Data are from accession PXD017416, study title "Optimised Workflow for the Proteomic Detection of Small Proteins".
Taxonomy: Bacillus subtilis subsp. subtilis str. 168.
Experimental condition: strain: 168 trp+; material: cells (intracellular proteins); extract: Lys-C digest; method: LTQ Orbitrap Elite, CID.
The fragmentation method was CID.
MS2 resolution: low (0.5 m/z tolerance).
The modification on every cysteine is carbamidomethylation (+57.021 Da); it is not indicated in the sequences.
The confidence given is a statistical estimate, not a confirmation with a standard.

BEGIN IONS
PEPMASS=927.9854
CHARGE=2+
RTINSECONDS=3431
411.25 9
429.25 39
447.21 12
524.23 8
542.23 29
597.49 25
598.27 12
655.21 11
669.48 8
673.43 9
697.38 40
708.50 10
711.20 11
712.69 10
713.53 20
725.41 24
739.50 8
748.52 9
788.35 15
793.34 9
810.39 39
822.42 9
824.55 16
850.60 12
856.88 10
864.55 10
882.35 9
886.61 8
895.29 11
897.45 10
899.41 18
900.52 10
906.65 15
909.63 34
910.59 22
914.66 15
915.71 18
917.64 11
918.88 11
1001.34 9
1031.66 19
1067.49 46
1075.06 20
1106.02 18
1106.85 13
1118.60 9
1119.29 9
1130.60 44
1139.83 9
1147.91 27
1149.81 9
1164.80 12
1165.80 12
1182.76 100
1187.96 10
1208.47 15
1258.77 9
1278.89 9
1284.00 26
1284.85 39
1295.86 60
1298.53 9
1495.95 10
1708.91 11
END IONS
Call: (+26)-EGFSLLDENVQSILHK (90%)
Mods: an acetaldehyde adduct on the N-terminus
Calculated monoisotopic mass: 1853.9523 Da
Bonds covered: 11 of 15
Protein: Probable nicotinate-nucleotide pyrophosphorylase [carboxylating] (nadC, P39666)
Measured neutral mass: 1853.956 Da
Order taken from the database: G2-F3, S12-H15
Annotation:
m/z 597.49: y5
m/z 725.41: y6
m/z 824.55: y7
m/z 1067.49: y9
m/z 1182.76: y10
m/z 1295.86: y11
m/z 1495.95: y13
m/z 748.52: y13²⁺
m/z 850.60: y15²⁺
m/z 447.21: b4
m/z 673.43: b6
m/z 788.35: b7
m/z 917.64: b8
m/z 1031.66: b9
m/z 1130.60: b10
m/z 1258.77: b11
m/z 1708.91: b15
m/z 708.50: y6-NH3
m/z 739.50: y13-H2O²⁺
m/z 429.25: b4-H2O
m/z 542.23: b5-H2O
m/z 655.21: b6-H2O
m/z 899.41: b8-H2O
m/z 900.52: b8-H2O M+1